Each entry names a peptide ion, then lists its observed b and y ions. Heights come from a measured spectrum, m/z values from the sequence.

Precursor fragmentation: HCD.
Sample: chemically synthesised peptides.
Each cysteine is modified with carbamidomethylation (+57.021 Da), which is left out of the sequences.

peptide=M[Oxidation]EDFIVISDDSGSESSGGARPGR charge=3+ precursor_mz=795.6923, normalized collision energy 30
175.12 2 y1
277.09 15 b2
329.19 3 y3
392.11 21 b3
539.18 22 b4
602.79 26 y13²⁺
652.26 9 b5
660.30 20 y14²⁺
717.81 12 y15²⁺
751.33 6 b6
761.33 63 y16²⁺
817.87 81 y17²⁺
867.41 100 y18²⁺
923.95 51 y19²⁺
997.48 36 y20²⁺
1055.00 35 y21²⁺
1119.52 4 y22²⁺
1204.57 2 y13

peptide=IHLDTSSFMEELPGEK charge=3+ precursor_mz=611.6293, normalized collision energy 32
147.11 3 y1
215.62 2 y4²⁺
240.13 1 b4²⁺
251.15 16 b2
272.16 1 y5²⁺
276.16 3 y2
290.66 1 b5²⁺
333.18 8 y3
334.17 1 b6²⁺
364.23 9 b3
377.69 1 b7²⁺
430.23 100 y4
466.72 3 y8²⁺
479.26 6 b4
516.74 1 b9²⁺
540.26 1 y9²⁺
543.31 20 y5
580.31 6 b5
667.34 4 b6
672.36 22 y6
754.37 14 b7
801.40 39 y7
901.44 17 b8
932.44 17 y8
1032.48 4 b9
1079.51 1 y9
1161.52 2 b10
1290.57 2 b11

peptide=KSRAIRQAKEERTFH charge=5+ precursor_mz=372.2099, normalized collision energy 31
156.08 100 y1
280.65 16 y4²⁺
303.15 7 y2
345.17 79 y5²⁺
404.19 5 y3
409.69 8 y6²⁺
434.56 2 y10³⁺
456.28 29 b8²⁺
472.26 6 y11³⁺
473.74 7 y7²⁺
495.94 17 y12³⁺
509.26 5 y8²⁺
689.34 3 y5
818.38 6 y6

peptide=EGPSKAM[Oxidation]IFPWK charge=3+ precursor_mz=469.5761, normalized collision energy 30
147.11 30 y1
187.07 3 b2
215.63 5 y3²⁺
289.16 4 y4²⁺
333.19 24 y2
419.22 1 y6²⁺
430.24 100 y3
454.74 1 y7²⁺
518.79 25 y8²⁺
537.77 3 b10²⁺
562.30 39 y9²⁺
577.31 34 y4
610.83 22 y10²⁺
630.81 2 b11²⁺
639.34 9 y11²⁺
690.40 16 y5
830.41 1 b8
837.43 3 y6
908.47 10 y7
1123.60 2 y9

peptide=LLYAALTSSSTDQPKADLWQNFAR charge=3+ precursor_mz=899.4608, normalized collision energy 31
175.12 23 y1
227.18 89 b2
246.16 8 y2
390.24 38 b3
393.22 6 y3
461.28 20 b4
507.27 14 y4
532.31 25 b5
624.83 4 y10²⁺
635.33 16 y5
645.40 5 b6
673.35 20 y11²⁺
737.38 8 y12²⁺
821.41 20 y6
845.42 12 y14²⁺
888.94 18 y15²⁺
932.45 27 y16²⁺
934.49 31 y7
975.97 57 y17²⁺
1026.49 100 y18²⁺
1049.52 20 y8
1083.03 60 y19²⁺
1118.55 57 y20²⁺
1120.55 32 y9
1154.07 31 y21²⁺
1235.60 34 y22²⁺
1248.65 8 y10
1345.70 66 y11
1473.76 13 y12
1588.79 6 y13
1689.83 5 y14
1776.87 4 y15

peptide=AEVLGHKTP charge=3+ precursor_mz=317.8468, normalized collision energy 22
116.07 73 y1
201.09 41 b2
217.12 9 y2
270.15 9 y5²⁺
326.69 37 y6²⁺
376.23 100 y7²⁺
440.75 35 y8²⁺
539.29 22 y5
652.38 23 y6

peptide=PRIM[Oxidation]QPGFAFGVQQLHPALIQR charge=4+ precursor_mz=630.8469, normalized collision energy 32
175.12 8 y1
254.16 4 b2
257.64 2 b4²⁺
303.18 5 y2
321.67 15 b5²⁺
349.22 4 y6²⁺
367.25 1 b3
370.20 8 b6²⁺
398.71 26 b7²⁺
416.26 7 y3
417.75 6 y7²⁺
434.93 1 y11³⁺
472.24 15 b8²⁺
474.29 1 y8²⁺
502.96 6 y13³⁺
507.76 10 b9²⁺
514.28 14 b4
529.35 6 y4
538.32 5 y9²⁺
581.30 1 b10²⁺
600.38 5 y5
602.35 15 y10²⁺
627.02 4 y17³⁺
642.34 47 b5
651.89 12 y11²⁺
659.34 1 b12²⁺
680.40 63 y12²⁺
697.44 100 y6
753.93 48 y13²⁺
789.45 30 y14²⁺
796.41 37 b7
834.49 49 y7
862.98 7 y15²⁺
891.49 5 y16²⁺
940.02 4 y17²⁺
943.48 16 b8
947.58 18 y8
1014.52 16 b9
1075.64 11 y9
1203.70 7 y10
1218.61 1 b11
1302.76 1 y11
1359.79 3 y12

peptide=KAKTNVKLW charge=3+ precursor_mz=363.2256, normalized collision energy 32
200.14 57 b2
205.10 100 y1
272.17 2 b5²⁺
318.18 49 y2
321.70 3 b6²⁺
328.23 7 b3
385.75 7 b7²⁺
429.28 5 b4
442.29 3 b8²⁺
444.77 20 y7²⁺
446.28 62 y3
480.29 21 y8²⁺
543.32 6 b5
545.34 15 y4
642.39 42 b6
659.39 9 y5
760.44 24 y6
770.49 4 b7